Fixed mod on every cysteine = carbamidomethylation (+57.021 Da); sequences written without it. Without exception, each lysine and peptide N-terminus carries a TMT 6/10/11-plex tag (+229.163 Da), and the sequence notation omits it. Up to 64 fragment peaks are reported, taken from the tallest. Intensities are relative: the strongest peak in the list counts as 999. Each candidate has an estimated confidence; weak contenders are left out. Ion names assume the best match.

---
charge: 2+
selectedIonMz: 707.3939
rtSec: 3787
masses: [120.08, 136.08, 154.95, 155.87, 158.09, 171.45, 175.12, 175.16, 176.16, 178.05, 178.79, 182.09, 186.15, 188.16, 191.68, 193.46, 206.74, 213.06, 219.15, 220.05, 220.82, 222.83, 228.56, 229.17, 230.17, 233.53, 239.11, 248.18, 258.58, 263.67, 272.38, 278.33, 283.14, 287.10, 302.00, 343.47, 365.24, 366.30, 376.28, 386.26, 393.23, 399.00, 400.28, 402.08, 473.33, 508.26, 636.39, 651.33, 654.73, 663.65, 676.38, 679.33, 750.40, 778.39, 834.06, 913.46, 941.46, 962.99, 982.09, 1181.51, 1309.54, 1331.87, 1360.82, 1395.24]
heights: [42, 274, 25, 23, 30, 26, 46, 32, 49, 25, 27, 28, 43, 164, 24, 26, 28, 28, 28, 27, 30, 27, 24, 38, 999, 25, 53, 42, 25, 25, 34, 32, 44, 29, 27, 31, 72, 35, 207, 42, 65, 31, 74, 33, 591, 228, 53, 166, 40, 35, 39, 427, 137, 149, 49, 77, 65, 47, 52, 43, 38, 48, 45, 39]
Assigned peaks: 376.28 y1 | 473.33 y2 | 636.39 y3 | 393.23 b1 | 508.26 b2 | 679.33 b4 | 778.39 b5 | 941.46 b6 | 365.24 a1 | 651.33 a4 | 750.40 a5 | 913.46 a6 | 287.10 internal DGN | 136.08 Y immonium | 230.17 tag ion
Leading candidate: YDGNVYPK, almost certain, 99%
Elemental formula: C60[13C]8H102N12[15N]2O18 | Matched intensity: 65% | Bond coverage: 6 of 7 | Observed mass: 1412.773 Da | Order not shown by the fragments: G3-N4

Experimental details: Digested with trypsin. The fragmentation method was HCD, and the measurements were made on Q Exactive.